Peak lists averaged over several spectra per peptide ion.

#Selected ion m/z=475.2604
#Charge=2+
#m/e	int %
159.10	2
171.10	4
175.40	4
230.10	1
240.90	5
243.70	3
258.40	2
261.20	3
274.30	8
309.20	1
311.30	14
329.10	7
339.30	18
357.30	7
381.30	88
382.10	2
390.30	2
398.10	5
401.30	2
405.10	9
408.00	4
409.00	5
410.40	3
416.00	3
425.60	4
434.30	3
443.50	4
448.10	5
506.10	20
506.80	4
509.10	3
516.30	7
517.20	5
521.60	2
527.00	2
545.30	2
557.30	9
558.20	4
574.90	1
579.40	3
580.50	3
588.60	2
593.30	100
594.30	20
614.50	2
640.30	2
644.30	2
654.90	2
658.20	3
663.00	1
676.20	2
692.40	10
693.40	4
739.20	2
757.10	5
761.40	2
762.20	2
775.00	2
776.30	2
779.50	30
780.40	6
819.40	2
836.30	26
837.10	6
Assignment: IGSVSTMVR
How sure: 0.99
Next best: none found
Calculated monoisotopic mass: 948.5063 Da | Explained intensity: 69% | Bonds covered: 7 of 8 | Protein: Lipoprotein BsmA (bsmA, P39297) | Protein positions: 56-64 | Order not fixed by the main ion series: V8-R9
Peak annotations:
b2	171.10
y2	274.30
b4-H2O	339.30
b4	357.30
y7-H2O 2+	381.30
y7 2+	390.30
y3	405.10
y4	506.10
y5	593.30
y5 isotope	594.30
b7-H2O	658.20
y6	692.40
y6 isotope	693.40
y7	779.50
y7 isotope	780.40
y8	836.30

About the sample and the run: The sample under study is from Escherichia coli. The technique used to fragment the peptides was CID. Low-resolution MS/MS; allow 0.5 m/z on fragment masses.